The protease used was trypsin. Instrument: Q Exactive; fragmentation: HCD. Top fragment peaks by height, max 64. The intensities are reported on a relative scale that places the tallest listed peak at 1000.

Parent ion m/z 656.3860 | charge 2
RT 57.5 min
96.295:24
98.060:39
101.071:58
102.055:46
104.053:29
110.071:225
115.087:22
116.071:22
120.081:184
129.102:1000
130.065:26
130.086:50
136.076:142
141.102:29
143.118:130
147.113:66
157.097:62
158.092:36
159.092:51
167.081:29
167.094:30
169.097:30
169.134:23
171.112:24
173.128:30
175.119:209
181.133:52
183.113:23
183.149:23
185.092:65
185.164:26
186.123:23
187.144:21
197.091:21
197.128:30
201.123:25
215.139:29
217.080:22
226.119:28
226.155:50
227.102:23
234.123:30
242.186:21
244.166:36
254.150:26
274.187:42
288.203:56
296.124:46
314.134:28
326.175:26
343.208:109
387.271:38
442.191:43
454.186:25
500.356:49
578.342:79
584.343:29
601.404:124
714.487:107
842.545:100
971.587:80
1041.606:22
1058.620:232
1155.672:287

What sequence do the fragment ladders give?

Given a precursor m/z of 656.3860 and a charge of 2+, the neutral mass equals 1310.757 Da.

Stepping through the y ions from the C-terminus, beginning from water plus a proton (19.018):
y1 175.119: +156.101 = R
y2 274.187: +99.068 = V
y3 387.271: +113.084 = L/I
y4 500.356: +113.085 = L/I
y5 601.404: +101.048 = T
y6 714.487: +113.083 = L/I
y7 842.545: +128.058 = Q
y8 971.587: +129.042 = E
y9 1058.620: +87.033 = S
y10 1155.672: +97.052 = P
What remains between the final y ion and the whole peptide (MH+)? 156.09 = V with the terminal +57.02

b ladder, starting at 1.007 for a proton, read from the N-terminus:
b1 157.097: +156.090 = V with the terminal +57.02
b2 254.150: +97.053 = P

Record: peptide [+57.0215]-VPSEQLTLLVR, matched; mass 1310.756 Da, calculated. The steps do not tell L from I, so the letters chosen there are not shown by the ladders.

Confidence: 0.85
Marked peaks: y1 at 175.119, y2 at 274.187, y3 at 387.271, y4 at 500.356, y5 at 601.404, y6 at 714.487, y7 at 842.545, y8 at 971.587, y9 at 1058.620, y10 at 1155.672, y10^2 at 578.342, b1 at 157.097, b2 at 254.150, y1-17 at 158.092, a1 at 129.102, a2 at 226.155, int PS-18 at 167.081, int PS at 185.092, int LT-28 at 187.144, int LT-18 at 197.128, int LT at 215.139, int SE at 217.080, int PSE-18 at 296.124, int PSE at 314.134, int PSEQ at 442.191, immonium Q at 101.071, immonium E at 102.055